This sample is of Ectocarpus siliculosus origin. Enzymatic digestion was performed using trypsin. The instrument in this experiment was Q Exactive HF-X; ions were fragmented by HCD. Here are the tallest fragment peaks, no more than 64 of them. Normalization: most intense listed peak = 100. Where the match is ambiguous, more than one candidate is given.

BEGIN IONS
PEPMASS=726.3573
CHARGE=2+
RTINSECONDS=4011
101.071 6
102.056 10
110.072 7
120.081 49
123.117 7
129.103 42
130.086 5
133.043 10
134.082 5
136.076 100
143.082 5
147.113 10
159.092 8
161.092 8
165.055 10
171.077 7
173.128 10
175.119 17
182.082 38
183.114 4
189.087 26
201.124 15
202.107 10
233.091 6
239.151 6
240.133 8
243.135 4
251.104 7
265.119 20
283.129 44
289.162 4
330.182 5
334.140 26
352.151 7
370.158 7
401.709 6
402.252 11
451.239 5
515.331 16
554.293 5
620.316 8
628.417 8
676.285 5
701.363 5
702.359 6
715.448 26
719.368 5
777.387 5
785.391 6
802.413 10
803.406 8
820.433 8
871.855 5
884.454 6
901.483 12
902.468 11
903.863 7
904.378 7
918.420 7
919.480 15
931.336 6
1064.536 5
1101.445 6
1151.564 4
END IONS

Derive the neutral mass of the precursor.
Result 1450.700 Da; calc: (m/z − 1.00728) × 2.

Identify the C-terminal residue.
Y = tyrosine.

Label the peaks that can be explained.
182.082: y1, 283.129: y2, 370.158: y3, 719.368: b6, 820.433: b7, 919.480: b8, 265.119: y2-18, 352.151: y3-18, 239.151: b2-18, 240.133: b2-17, 554.293: b5-18, 701.363: b6-18, 702.359: b6-17, 802.413: b7-18, 803.406: b7-17, 401.709: b7-18^2+, 901.483: b8-18, 902.468: b8-17, 451.239: b8-18^2+, 1064.536: b9-18, 1151.564: b10-18, 101.071: a1, 161.092: int. ST-28, 171.077: int. ST-18, 173.128: int. TV-28, 183.114: int. TV-18, 189.087: int. ST, 201.124: int. TV, 233.091: int. YS-18, 251.104: int. YS, 120.081: imm. F, 136.076: imm. Y

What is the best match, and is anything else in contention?
QKSDLFTVYSTY
Match confidence: 99%

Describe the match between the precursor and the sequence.
Calculation gives m/z 726.3563, hence an error of +1.4 ppm.

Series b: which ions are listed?
b6, b7 and b8.

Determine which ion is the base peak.
The peak at m/z 136.076 is assigned to imm. Y, which represents the immonium ion of tyrosine.